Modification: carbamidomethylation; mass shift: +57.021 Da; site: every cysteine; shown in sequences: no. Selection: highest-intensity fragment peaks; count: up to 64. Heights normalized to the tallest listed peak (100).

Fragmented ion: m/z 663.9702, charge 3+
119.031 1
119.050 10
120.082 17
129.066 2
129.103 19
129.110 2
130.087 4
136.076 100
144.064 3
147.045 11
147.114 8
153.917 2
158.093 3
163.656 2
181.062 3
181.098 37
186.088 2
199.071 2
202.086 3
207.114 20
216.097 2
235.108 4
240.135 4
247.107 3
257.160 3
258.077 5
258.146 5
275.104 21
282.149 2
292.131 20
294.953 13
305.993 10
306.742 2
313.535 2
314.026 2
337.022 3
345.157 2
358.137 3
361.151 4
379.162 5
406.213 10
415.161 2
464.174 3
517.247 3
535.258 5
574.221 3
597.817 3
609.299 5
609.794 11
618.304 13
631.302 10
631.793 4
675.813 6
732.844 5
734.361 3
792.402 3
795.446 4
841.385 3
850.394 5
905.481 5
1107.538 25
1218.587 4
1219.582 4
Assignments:
147.114	y1
406.213	y3
535.258	y4
792.402	y6
905.481	y7
1107.538	y9
618.304	y10++
675.813	y11++
732.844	y12++
292.131	b2
379.162	b3
129.103	y1-H2O
130.087	y1-NH3
257.160	y2-H2O
258.146	y2-NH3
517.247	y4-H2O
1218.587	y10-NH3
609.299	y10-H2O++
609.794	y10-NH3++
841.385	y14-NH3++
275.104	b2-NH3
361.151	b3-H2O
207.114	int(SF-CO)
216.097	int(QS)
235.108	int(SF)
358.137	int(NN[Deamidated]Q)
120.082	imm F
136.076	imm Y
1219.582	y10-NH3 iso1
Likeliest peptide: YQSFNN[Deamidated]QSDLEKEMQK (0.85); else YQSFNNQ[Deamidated]SDLEKEMQK (0.10); else YQSFN[Deamidated]NQSDLEKEMQK (0.05)
Positional isomers that this scan does not fully resolve.
Modifications: deamidation on N6; Molecular formula: C84H128N22O32S; Calculated mass: 1988.8786 Da; Error: +5.1 ppm

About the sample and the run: Sample: Homo sapiens. The protein sample was treated with trypsin for digestion. Fragmentation used: HCD.